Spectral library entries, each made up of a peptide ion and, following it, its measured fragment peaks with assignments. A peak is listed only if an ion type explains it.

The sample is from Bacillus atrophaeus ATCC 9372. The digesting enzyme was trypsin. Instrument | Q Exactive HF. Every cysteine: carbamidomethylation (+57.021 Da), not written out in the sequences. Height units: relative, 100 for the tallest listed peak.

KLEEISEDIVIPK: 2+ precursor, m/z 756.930
129.102 48 y1-H2O+
130.086 6 y1-NH3+
147.112 19 y1+
226.154 15 y2-H2O+
242.186 5 b2+
244.165 100 y2+
353.220 3 b3-H2O+
357.247 11 y3+
372.173 3 internal-LEE
445.189 3 internal-ISED
500.270 5 b4+
613.352 9 b5+
748.414 3 p-NH3++
813.460 3 y7+
829.416 3 b7+
900.493 7 y8+
944.462 13 b8+
1013.570 4 y9+
1057.538 25 b9+
1139.569 3 b10-NH3+
1142.619 3 y10+
1143.614 4 y10+ isotope
1156.609 30 b10+
1252.670 4 b11-NH3+
1269.696 22 b11+
1271.679 12 y11+
1384.730 3 y12+
How sure: near certain, 99%

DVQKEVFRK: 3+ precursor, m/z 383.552
84.045 24 immonium E-H2O
84.081 49 immonium K-NH3
88.040 22 a1+
101.071 37 immonium Q
102.055 9 immonium E
120.081 12 immonium F
129.102 56 y1-H2O+
130.086 28 y1-NH3+
147.112 53 y1+
187.108 100 a2+
215.102 7 b2+
303.213 8 y2+
339.698 8 y5++
403.744 7 y6++
450.281 31 y3+
458.773 36 y7-H2O++
459.266 71 y7-NH3++
549.345 12 y4+
678.390 23 y5+
How sure: near certain, 99%

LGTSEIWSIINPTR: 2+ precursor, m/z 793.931
159.091 3 immonium W
171.076 4 internal-TS-H2O
171.112 4 b2+
175.118 3 y1+
189.086 2 internal-TS
199.071 2 internal-SE-H2O
217.080 5 internal-SE
228.134 2 internal-IN
243.134 2 internal-EI
254.150 3 b3-H2O+
272.158 4 b3+
300.118 5 internal-TSE-H2O
300.170 2 internal-IW
312.154 4 internal-SEI-H2O
318.127 4 internal-TSE
330.165 7 internal-SEI
341.180 3 b4-H2O+
356.189 4 y3-NH3+
373.218 17 y3+
375.150 5 internal-GTSE
431.211 2 internal-TSEI
460.238 5 a5+
470.225 18 b5-H2O+
487.260 23 y4+
488.231 11 b5+
583.308 9 b6-H2O+
600.346 23 y5+
713.428 17 y6+
759.407 1 a7+
769.384 2 b7-H2O+
783.427 2 y7-NH3+
787.403 3 b7+
800.460 60 y7+
856.418 3 b8-H2O+
874.417 1 b8+
968.525 3 y8-H2O+
986.540 100 y8+
1099.622 32 y9+
1228.675 10 y10+
1315.700 8 y11+
1473.752 2 y13+
How sure: near certain, 99%